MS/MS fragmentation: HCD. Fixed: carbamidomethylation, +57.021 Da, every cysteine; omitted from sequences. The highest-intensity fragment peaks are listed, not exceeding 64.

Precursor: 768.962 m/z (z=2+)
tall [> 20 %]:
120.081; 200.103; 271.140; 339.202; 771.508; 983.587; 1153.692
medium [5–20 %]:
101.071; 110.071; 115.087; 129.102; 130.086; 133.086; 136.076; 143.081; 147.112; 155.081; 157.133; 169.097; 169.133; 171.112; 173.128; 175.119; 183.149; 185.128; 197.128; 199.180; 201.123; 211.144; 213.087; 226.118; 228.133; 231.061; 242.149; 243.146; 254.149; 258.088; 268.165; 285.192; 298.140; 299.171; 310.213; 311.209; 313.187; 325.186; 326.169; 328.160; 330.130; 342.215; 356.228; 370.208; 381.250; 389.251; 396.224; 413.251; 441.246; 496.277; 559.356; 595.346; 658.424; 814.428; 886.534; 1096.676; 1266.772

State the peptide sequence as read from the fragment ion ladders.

The 2+ precursor at m/z 768.962 corresponds to a neutral mass of 1535.909 Da.

y-ion series, C-terminus onward, starting at 19.018 (water plus a proton):
y1 175.119: +156.101 = R
y3 389.251: +214.132 = tentatively L/I + T, order unknown
y5 559.356: +170.105 = tentatively A + V, or G + L/I, order unknown
y6 658.424: +99.068 = V
y7 771.508: +113.084 = L/I
y8 886.534: +115.026 = D
y9 983.587: +97.053 = P
y10 1096.676: +113.089 = L/I
y11 1153.692: +57.016 = G
y12 1266.772: +113.080 = L/I
Gap from the last y ion to MH+: 270.14 = tentatively N + R, order unknown

b-ion ladder, read starting at the N-terminus, from a single proton (1.007):
b2 143.081: +142.074 = possibly A + A
b3 200.103: +57.022 = G
b4 271.140: +71.037 = A
b6 441.246: +170.106 = tentatively A + V, or G + L/I, order unknown

Sequence with mass gaps: [gap 142.074]GALGLPDLV[gap 170.105][gap 214.132]R. L stands for leucine or isoleucine, which have the same mass.

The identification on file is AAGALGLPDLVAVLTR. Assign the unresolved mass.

Gap 142.074 -> AA (142.074)
Gap 170.105 -> AV (170.106)
Gap 214.132 -> LT (214.132)
Its calculated mass is 1535.904 Da, and the precursor gives 1535.909.

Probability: 0.99
Peak assignments: 175.119 y1 +R, 389.251 y3 +LT, 559.356 y5 +AV, 658.424 y6 +V, 771.508 y7 +L, 886.534 y8 +D, 983.587 y9 +P, 1096.676 y10 +L, 1153.692 y11 +G, 1266.772 y12 +L, 143.081 b2 +AA, 200.103 b3 +G, 271.140 b4 +A, 441.246 b6 +LG, 115.087 a2, 243.146 a4, 413.251 a6, 242.149 int GAL, 268.165 int GLP, 299.171 int GALG, 313.187 int AGAL, 326.169 int LPD, 381.250 int LGLP, 496.277 int PDLVA, 595.346 int PDLVAV